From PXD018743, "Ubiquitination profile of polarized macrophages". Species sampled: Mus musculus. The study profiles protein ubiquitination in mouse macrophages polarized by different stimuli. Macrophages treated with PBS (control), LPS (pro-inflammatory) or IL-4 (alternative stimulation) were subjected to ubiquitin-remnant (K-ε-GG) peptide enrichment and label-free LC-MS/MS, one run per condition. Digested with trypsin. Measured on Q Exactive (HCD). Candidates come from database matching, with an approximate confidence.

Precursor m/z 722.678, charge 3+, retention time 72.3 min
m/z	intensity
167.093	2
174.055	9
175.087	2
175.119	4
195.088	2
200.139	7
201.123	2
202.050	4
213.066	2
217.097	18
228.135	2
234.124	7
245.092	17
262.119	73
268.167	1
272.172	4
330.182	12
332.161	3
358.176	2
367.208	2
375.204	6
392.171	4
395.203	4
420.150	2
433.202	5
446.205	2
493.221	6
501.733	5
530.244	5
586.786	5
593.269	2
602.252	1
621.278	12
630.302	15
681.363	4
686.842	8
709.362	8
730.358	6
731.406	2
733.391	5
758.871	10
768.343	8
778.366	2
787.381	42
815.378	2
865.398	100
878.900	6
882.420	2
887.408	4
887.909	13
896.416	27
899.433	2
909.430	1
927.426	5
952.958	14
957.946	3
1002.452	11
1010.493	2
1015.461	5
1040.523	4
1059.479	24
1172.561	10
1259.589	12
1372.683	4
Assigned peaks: 175.119 y1, 392.171 y3, 493.221 y4, 621.278 y6, 768.343 y7, 865.398 y8, 433.202 y8^2, 1002.452 y9, 501.733 y9^2, 1059.479 y10, 530.244 y10^2, 1172.561 y11, 586.786 y11^2, 1259.589 y12, 630.302 y12^2, 1372.683 y13, 686.842 y13^2, 730.358 y14^2, 758.871 y15^2, 787.381 y16^2, 896.416 y17^2, 952.958 y18^2, 262.119 b2, 375.204 b3, 593.269 b4, 887.408 y17-H2O^2, 887.909 y17-NH3^2, 245.092 b2-NH3, 358.176 b3-NH3, 234.124 a2, 167.093 int(GH-CO), 195.088 int(GH), 200.139 int(NI-CO), 201.123 int(SL), 228.135 int(NI), 332.161 int(IW(+31.99)), 395.203 int(SLGH), 420.150 int(W(+31.99)GGS), 446.205 int(NIW(+31.99))
Candidates:
1. FNIW(+31.99)GGSLSLGHPFGATGC(+57.02)R, probability 0.90
PTMs: dioxidation on W4 and carbamidomethylation on C19
Formula: C96H140N28O28S
Species: Mus musculus
Order taken from the database: F1-N2, G15-A16, G18-C19